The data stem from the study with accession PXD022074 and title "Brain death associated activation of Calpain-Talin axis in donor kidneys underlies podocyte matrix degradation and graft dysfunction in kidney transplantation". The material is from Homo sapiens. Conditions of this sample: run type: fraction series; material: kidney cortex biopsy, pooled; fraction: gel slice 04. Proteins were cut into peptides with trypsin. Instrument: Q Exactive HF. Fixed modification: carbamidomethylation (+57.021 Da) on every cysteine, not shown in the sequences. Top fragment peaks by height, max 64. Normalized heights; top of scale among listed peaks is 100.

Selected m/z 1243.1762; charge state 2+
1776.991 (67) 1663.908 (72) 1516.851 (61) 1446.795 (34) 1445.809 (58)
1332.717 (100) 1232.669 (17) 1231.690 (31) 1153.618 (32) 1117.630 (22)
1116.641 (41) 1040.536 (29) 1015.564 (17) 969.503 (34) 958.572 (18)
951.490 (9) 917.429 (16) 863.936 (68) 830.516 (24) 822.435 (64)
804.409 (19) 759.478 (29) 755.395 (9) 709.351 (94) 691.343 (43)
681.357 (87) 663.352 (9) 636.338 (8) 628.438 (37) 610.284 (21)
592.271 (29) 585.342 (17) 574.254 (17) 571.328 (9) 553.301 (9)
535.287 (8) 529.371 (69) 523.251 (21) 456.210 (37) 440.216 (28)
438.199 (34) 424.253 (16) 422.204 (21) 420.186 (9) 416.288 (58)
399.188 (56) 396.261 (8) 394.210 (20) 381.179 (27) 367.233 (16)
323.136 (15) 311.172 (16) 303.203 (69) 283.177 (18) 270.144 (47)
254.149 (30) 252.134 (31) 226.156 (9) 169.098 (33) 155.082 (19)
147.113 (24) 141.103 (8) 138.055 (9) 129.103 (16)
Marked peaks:
129.10,y1-H2O
141.10,a2
147.11,y1
155.08,internal-GP
169.10,b2
252.13,b3-H2O
254.15,internal-PGV
270.14,b3
303.20,y3
311.17,internal-GPGV
367.23,internal-PGVL
381.18,b4-H2O
399.19,b4
416.29,y4
438.20,b5-H2O
456.21,b5
529.37,y5
585.34,internal-PGVLFA
592.27,b7-H2O
610.28,b7
628.44,y6
681.36,a8
691.34,b8-H2O
709.35,b8
759.48,y7
822.44,b9
830.52,y8
951.49,b10-H2O
958.57,y9
969.50,b10
1015.56,y20²⁺
1040.54,b11
1116.64,y11
1153.62,b12
1332.72,y13
1445.81,y14
1516.85,y15
1663.91,y16
1776.99,y17
Peptide: PATEGPGVLFAITDSAQAMVLLGVK
P(correct): 99%
Chemical formula: C112H185N27O34S | Monoisotopic mass: 2484.3298 Da | Precursor error: +3.2 ppm | Matched intensity: 78% | Bond coverage: 19 of 24 | Protein match: Collagen alpha-1(XVIII) chain (COL18A1, P39060) | Position in protein: 515-539 | Species: Homo sapiens | Precursor neutral mass: 2484.338 Da